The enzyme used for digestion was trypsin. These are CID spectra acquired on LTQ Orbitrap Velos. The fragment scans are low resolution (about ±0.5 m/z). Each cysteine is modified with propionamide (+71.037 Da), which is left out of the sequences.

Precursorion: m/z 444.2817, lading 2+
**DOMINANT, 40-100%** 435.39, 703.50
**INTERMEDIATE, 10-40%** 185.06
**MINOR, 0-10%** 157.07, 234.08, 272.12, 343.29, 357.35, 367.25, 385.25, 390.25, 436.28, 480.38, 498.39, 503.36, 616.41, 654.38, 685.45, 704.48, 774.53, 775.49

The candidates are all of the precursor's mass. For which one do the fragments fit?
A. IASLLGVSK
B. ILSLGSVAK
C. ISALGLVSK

The answer is IASLLGVSK, option A. The matched b and y ions number 11 for A, 1 for B and 7 for C.

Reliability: 99%
Marked peaks: 157.07 [a2], 185.06 [b2], 234.08 [y2], 272.12 [b3], 343.29 [y7-H2O++], 367.25 [b4-H2O], 385.25 [b4], 390.25 [y4], 435.39 [p-H2O++], 480.38 [b5-H2O], 498.39 [b5], 503.36 [y5], 616.41 [y6], 654.38 [b7], 685.45 [y7-H2O], 703.50 [y7], 704.48 [y7 13C], 774.53 [y8], 775.49 [y8 13C]